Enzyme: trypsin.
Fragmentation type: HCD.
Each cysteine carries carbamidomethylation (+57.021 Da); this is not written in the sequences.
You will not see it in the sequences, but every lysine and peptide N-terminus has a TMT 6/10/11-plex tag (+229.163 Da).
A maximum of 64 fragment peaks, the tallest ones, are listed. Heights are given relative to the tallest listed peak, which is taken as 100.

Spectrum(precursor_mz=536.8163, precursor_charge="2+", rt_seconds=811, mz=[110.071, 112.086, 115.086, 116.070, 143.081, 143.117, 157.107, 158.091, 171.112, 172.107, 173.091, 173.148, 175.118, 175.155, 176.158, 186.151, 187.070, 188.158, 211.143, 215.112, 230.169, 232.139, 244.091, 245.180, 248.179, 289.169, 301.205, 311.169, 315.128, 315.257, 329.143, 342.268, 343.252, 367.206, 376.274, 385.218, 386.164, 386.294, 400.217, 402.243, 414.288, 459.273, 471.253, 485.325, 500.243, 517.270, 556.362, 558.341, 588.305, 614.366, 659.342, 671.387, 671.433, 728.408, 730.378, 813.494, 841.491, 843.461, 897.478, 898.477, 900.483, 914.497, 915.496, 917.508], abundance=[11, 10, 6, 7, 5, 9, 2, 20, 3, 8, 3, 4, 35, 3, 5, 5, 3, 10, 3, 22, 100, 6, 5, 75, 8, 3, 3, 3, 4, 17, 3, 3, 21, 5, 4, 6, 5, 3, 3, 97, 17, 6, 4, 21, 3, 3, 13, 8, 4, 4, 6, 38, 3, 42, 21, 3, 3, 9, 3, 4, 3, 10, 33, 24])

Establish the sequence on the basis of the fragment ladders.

The precursor sits at m/z 536.8163 with charge 2+, so the neutral mass is 1071.618 Da.

y ladder as read from the C-terminus, with water plus a proton (19.018) as the base:
y1 175.118: +156.100 = R
y2 232.139: +57.021 = G
y4 402.243: +170.104 = a gap consistent with A + V, or G + L/I
y5 517.270: +115.027 = perhaps D
y6 588.305: +71.035 = A
y7 659.342: +71.037 = A
y8 730.378: +71.036 = A
Whole peptide (MH+) minus the last y ion: 342.25 = L/I with the terminal +229.16

Series: b; read from: N-terminus; start: a proton (1.007):
b1 343.252: +342.245 = L/I with the terminal +229.16
b2 414.288: +71.036 = A
b3 485.325: +71.037 = A
b4 556.362: +71.037 = A
b5 671.387: +115.025 = perhaps D
b6 728.408: +57.021 = G
b7 841.491: +113.083 = L/I
From: last b ion; to: whole peptide (MH+ - H2O); difference: 213.12 = a gap consistent with G + R, or N + V

That gives LAAA[115.025 Da]GLGR; these steps do not settle the rest. Mass does not tell L from I, so L stands for either.

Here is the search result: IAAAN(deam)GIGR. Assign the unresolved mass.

The gap of 115.025 is N(deam), calculated 115.027.
Its calculated mass is 1071.624 Da, and the precursor gives 1071.618.

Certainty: 99%
Peak assignments: y1 at 175.118; y2 at 232.139; y4 at 402.243; y5 at 517.270; y6 at 588.305; y7 at 659.342; y8 at 730.378; b1 at 343.252; b2 at 414.288; b3 at 485.325; b4 at 556.362; b5 at 671.387; b6 at 728.408; b7 at 841.491; y1-H2O at 157.107; y1-NH3 at 158.091; y2-NH3 at 215.112; y4-NH3 at 385.218; y5-NH3 at 500.243; a1 at 315.257; a2 at 386.294; a7 at 813.494; int. AA-CO at 115.086; int. AA at 143.081; int. GI-CO at 143.117; int. GI at 171.112; int. AN(deam) at 187.070; int. AN(deam)G at 244.091; int. AAN(deam)G at 315.128; int. AAAN(deam) at 329.143; imm(R-NH3) at 112.086; tag ion at 230.169